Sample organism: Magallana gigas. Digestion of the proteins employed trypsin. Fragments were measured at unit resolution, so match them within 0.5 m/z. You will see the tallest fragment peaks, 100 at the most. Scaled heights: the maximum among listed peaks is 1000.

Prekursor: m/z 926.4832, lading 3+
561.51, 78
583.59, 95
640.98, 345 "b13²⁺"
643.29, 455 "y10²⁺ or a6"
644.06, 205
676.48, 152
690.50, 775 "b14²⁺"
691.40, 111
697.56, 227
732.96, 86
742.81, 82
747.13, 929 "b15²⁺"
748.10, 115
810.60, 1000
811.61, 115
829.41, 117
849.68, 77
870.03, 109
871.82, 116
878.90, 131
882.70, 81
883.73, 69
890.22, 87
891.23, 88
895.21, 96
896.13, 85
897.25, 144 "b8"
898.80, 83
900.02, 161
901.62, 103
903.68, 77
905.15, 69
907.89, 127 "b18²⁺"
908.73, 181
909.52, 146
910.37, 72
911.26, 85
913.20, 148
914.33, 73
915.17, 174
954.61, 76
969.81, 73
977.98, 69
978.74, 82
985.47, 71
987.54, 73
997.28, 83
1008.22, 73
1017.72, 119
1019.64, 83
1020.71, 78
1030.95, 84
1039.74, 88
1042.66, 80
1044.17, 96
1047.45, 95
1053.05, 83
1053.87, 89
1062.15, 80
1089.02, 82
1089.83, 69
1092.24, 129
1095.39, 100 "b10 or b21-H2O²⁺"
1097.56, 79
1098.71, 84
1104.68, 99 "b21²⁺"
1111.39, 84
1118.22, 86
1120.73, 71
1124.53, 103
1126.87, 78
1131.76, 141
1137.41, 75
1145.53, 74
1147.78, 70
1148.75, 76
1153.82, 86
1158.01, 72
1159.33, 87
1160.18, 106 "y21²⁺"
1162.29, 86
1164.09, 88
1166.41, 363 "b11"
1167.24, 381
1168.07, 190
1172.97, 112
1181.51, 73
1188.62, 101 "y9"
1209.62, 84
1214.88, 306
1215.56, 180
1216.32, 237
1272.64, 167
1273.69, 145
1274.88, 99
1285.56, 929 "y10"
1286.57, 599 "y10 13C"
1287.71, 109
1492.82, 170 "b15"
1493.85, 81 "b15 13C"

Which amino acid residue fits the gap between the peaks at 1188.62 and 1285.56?
The spacing of 96.94 matches proline (P), whose residue mass is 97.05.

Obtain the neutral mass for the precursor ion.
Mass (neutral) 2776.428 Da, computed as (m/z − 1.00728) × 3.

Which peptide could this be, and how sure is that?
NMGRPDILVVAGGVIPPQDYDFLYK (confidence 99%)

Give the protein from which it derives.
methylmalonyl-CoA mutase (A0A8W8MDF6), residues 686 to 710 (not unique: other genes encoding it, 2).

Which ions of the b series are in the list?
b8, b11, b13, b14, b15, b18 and b21.

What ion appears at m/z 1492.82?
The identity of the m/z 1492.82 peak is b15: the first 15 residues (NMGRPDILVVAGGVI), charge 1+.

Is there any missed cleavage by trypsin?
None present.